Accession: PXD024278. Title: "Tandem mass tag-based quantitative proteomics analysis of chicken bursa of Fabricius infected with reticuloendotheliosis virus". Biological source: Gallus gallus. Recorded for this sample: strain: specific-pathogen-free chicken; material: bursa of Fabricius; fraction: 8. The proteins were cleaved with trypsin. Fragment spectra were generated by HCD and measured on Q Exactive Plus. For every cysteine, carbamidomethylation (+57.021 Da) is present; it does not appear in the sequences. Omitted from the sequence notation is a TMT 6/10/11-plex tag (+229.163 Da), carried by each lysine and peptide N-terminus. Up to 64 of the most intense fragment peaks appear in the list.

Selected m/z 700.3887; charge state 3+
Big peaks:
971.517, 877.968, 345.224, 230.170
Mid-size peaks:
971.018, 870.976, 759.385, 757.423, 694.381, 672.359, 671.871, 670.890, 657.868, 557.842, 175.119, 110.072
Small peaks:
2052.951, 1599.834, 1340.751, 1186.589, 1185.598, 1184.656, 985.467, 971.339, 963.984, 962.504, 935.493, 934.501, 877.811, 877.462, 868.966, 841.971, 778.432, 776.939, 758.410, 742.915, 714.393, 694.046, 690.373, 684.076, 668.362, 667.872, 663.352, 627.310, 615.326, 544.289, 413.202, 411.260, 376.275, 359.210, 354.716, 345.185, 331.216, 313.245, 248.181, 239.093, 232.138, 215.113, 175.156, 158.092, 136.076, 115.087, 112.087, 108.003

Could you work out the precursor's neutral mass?
Applying (m/z − 1.00728) × 3 yields 2098.144 Da.

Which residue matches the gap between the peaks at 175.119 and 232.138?
The separation is 57.019, consistent with glycine (G) at residue mass 57.021.

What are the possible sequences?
{"EGQAGSPEKPLSDLGR": "99%"}

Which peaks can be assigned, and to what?
175.119 = y1, 232.138 = y2, 345.224 = y3, 757.423 = y7, 557.842 = y8^2, 1340.751 = y10, 670.890 = y10^2, 714.393 = y11^2, 742.915 = y12^2, 778.432 = y13^2, 870.976 = y15^2, 359.210 = b1, 544.289 = b3, 615.326 = b4, 672.359 = b5, 759.385 = b6, 985.467 = b8, 671.871 = b9^2, 776.939 = b11^2, 877.968 = b13^2, 934.501 = b14^2, 158.092 = y1-NH3, 215.113 = y2-NH3, 663.352 = b9-NH3^2, 868.966 = b13-H2O^2, 331.216 = a1, 694.381 = precursor-H2O^3, 413.202 = PLSD internal, 112.087 = Imm-R-NH3, 230.170 = intact tag

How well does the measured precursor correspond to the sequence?
Calc. m/z 700.3881, error +0.9 ppm.